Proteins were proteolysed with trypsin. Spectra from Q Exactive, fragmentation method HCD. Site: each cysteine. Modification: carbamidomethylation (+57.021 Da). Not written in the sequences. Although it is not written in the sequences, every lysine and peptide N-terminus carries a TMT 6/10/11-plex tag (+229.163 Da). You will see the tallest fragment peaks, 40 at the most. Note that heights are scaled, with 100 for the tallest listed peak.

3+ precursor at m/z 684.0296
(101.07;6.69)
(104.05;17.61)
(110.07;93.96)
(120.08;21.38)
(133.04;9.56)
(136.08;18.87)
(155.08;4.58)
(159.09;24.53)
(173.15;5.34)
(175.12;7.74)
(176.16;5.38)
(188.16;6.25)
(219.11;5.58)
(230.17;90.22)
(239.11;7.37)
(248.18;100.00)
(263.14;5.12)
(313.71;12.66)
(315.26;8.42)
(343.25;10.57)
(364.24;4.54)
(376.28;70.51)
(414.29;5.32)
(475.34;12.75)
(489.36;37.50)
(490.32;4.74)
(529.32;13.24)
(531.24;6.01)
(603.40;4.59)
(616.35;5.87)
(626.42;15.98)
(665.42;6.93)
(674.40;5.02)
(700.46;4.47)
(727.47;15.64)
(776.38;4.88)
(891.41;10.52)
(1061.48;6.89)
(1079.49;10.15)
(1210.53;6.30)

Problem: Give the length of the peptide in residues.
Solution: 14 residues in total.

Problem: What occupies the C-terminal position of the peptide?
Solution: Lysine, K.

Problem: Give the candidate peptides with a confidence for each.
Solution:
- LADSCDTSMLTHLK | 99%

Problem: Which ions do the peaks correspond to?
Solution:
376.28: y1
489.36: y2
626.42: y3
313.71: y3(2+)
727.47: y4
364.24: y4(2+)
343.25: b1
414.29: b2
529.32: b3
616.35: b4
776.38: b5
891.41: b6
1079.49: b8
1210.53: b9
1061.48: b8-H2O
315.26: a1
239.11: internal TH
104.05: imm(M)
110.07: imm(H)
133.04: imm(C(cam))
230.17: tag ion

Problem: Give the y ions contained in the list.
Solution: y1, y2, y3 and y4.

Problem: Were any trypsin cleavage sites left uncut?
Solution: Missed sites: 0.

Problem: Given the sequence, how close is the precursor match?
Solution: The mass error is +1.4 ppm, as the calculated m/z is 684.0286.